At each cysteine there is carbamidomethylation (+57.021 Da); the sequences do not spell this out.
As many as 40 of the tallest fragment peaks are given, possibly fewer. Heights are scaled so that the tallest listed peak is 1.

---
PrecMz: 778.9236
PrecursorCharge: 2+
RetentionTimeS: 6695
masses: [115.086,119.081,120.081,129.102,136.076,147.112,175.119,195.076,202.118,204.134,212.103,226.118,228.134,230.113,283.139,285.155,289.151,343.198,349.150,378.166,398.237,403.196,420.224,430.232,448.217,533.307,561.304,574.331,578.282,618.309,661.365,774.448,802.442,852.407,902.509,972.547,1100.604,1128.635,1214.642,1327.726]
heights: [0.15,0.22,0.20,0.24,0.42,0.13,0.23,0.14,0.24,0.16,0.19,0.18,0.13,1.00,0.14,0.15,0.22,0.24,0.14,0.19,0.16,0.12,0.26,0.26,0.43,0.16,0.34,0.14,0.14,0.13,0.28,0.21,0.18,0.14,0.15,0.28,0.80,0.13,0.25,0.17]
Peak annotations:
a2	115.086
y1	175.119
a3	202.118
b3-H2O	212.103
internal GVA	228.134
b3	230.113
b4-H2O	283.139
internal QGV	285.155
internal TIQ	343.198
y5	574.331
y7	802.442
y9	972.547
y11	1128.635
y13	1327.726
Call: AASAQGVAVVETIQGR
Conf.: fairly confident, 90%
Formula: C65H113N21O23 | Monoisotopic mass: 1555.8318 Da | Precursor mass error: +0.5 ppm | Share of listed intensity explained: 36% | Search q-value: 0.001 | Observed mass: 1555.833 Da | Termini: one end was not made by the enzyme

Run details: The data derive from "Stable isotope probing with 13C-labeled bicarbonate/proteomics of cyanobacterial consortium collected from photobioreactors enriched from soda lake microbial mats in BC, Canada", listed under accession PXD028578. The biological material was derived from Phormidium sp. OSCR. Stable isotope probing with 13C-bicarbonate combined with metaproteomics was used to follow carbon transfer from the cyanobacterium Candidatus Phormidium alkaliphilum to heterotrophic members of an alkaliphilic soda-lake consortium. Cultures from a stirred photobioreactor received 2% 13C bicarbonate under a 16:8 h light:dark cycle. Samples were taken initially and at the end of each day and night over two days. Conditions of this sample: material: cell pellet; treatment: 13C-bicarbonate (2% 13C); setting: stirred photobioreactor, 16:8 h light:dark. Proteolysis: trypsin. Acquisition details: instrument Q Exactive, fragmentation HCD.